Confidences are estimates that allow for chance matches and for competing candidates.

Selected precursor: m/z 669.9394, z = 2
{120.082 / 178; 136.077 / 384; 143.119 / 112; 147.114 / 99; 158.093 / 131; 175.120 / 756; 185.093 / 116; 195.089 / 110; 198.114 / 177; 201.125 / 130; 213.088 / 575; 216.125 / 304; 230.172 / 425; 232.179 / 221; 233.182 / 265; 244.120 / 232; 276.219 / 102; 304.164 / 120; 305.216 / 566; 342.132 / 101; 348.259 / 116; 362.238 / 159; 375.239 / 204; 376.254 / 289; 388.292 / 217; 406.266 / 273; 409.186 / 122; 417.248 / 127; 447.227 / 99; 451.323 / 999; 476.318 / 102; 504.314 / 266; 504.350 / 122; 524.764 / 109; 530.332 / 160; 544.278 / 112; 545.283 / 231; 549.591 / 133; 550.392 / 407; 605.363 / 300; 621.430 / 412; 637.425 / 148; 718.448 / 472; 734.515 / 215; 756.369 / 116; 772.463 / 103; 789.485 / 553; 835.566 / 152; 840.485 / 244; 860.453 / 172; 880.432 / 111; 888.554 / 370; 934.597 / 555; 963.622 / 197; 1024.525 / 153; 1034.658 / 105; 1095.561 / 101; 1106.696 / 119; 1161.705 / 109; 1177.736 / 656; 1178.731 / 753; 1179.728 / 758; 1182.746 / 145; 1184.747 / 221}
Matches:
* [TMTpro]-AQTLAVK[TMTpro]: tentative
* [TMTpro]-AQTIAVK[TMTpro]: tentative
Leucine and isoleucine cannot be told apart here.
Precursor neutral mass: 1337.864 Da
Assignments, assuming the first:
ion	m/z
cleaved tag	305.216
a1	348.259
b1	376.254
y1	451.323
a2	476.318
b2	504.314
y2	550.392
b3	605.363
y3	621.430
b4	718.448
y4	734.515
b5-NH3	772.463
b5	789.485
y5	835.566
b6	888.554
y6	963.622

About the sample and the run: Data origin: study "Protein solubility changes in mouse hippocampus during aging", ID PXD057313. The sample is from Mus musculus. Experimental condition: run type: fraction series; material: hippocampus; fraction: 9. Peptides were generated by digestion with trypsin. Note that the data were acquired on Orbitrap Exploris 480 with HCD fragmentation.